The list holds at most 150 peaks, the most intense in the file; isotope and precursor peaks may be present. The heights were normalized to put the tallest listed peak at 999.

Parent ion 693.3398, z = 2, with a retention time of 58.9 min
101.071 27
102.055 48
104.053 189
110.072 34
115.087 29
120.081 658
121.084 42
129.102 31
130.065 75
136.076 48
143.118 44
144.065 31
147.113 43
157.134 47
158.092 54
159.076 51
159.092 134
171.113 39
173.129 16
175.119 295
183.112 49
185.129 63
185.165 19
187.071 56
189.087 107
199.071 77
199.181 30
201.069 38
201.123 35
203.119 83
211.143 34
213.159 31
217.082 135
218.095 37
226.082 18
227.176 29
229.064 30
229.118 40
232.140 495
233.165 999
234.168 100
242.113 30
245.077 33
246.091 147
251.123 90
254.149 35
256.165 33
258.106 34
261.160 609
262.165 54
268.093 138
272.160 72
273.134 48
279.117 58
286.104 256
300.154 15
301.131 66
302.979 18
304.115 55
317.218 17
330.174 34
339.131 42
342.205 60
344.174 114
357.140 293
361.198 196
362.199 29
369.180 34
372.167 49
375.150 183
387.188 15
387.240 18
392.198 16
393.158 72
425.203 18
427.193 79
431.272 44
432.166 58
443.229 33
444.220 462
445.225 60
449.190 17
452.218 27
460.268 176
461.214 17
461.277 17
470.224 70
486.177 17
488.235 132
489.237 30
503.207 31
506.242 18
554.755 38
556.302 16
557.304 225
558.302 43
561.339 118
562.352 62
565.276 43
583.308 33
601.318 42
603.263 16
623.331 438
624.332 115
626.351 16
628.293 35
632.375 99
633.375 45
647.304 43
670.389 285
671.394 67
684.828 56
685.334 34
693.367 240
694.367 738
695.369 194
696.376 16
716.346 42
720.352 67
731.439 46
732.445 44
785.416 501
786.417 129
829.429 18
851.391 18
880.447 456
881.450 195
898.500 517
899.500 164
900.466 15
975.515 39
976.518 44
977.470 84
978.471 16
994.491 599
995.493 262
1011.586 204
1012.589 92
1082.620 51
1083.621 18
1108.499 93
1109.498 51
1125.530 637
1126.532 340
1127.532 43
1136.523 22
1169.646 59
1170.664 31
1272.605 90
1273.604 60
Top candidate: LFMNWAYVWR
Confidence in the match: 90%
Modifications: none
Theoretical neutral mass: 1384.6750 Da
Precursor error: -7.2 ppm
Cleavages seen: 8 of 9
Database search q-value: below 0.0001
Organism: Frankia alni
Assignments: 104.05 = M immonium | 120.08 = F immonium | 121.08 = F immonium M+1 | 136.08 = Y immonium | 158.09 = y1-NH3 | 159.09 = W immonium | 175.12 = y1 | 218.10 = int(MN-CO) | 233.17 = a2 | 234.17 = a2 M+1 | 246.09 = int(MN) | 251.12 = int(FM-CO) | 261.16 = b2 | 262.17 = b2 M+1 | 273.13 = int(NW-CO) | 279.12 = int(FM) | 301.13 = int(NW) | 344.17 = y2-NH3 | 361.20 = y2 | 362.20 = y2 M+1 | 372.17 = int(NWA) | 392.20 = b3 | 393.16 = int(FMN) | 460.27 = y3 | 488.24 = b4-H2O | 489.24 = b4-H2O M+1 | 503.21 = int(MNWA) | 506.24 = b4 | 554.76 = y8-NH3²⁺ | 623.33 = y4 | 624.33 = y4 M+1 | 628.29 = y9-NH3²⁺ | 684.83 = prec-NH3²⁺ | 685.33 = prec-NH3²⁺ M+1 | 880.45 = y6 | 881.45 = y6 M+1 | 977.47 = y7-NH3 | 978.47 = y7-NH3 M+1 | 994.49 = y7 | 995.49 = y7 M+1 | 1108.50 = y8-NH3 | 1109.50 = y8-NH3 M+1 | 1125.53 = y8 | 1126.53 = y8 M+1 | 1127.53 = y8 M+2 | 1272.61 = y9 | 1273.60 = y9 M+1

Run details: Derived from Frankia alni ACN14a. Sample details: strain: ACN14a. The protein sample was treated with trypsin for digestion. Instrument of acquisition: Q Exactive.